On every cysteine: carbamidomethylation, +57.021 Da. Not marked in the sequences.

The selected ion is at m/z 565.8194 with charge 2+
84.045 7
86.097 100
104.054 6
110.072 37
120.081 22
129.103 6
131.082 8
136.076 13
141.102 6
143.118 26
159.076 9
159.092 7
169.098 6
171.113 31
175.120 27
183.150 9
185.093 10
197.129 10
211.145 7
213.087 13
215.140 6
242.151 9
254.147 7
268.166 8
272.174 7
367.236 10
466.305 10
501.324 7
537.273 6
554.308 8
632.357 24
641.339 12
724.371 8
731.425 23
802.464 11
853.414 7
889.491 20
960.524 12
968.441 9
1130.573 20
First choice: GLASAVMAALAR
Match confidence: 0.99
Mods: none; Elemental formula: C48H87N15O14S; Calculated mass: 1129.6278 Da; Mass error: -3.1 ppm; Intensity explained: 53%; Bond coverage: 6 of 11; Protein match: Acetyltransferase (SRIMR7_13860, A0ABY3YYV9); Organism: Streptomyces rimosus; Neutral mass: 1129.624 Da
Peak labels: [(86.097, "Imm-L/I"), (104.054, "Imm-M"), (131.082, "int(AS-CO)"), (143.118, "a2"), (159.076, "int(AS)"), (171.113, "b2"), (175.120, "y1"), (242.151, "b3"), (632.357, "y6"), (731.425, "y7"), (802.464, "y8"), (889.491, "y9"), (960.524, "y10")]

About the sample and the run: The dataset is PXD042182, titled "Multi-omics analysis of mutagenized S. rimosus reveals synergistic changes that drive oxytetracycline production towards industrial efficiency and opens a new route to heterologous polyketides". Source organism: Streptomyces rimosus subsp. rimosus. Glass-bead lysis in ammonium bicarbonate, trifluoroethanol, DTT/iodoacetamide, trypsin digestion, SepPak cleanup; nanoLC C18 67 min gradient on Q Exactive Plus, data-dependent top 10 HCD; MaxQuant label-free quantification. Sample details: material: cells. enzyme=trypsin. Note that fragments of known charge are reported as if singly charged.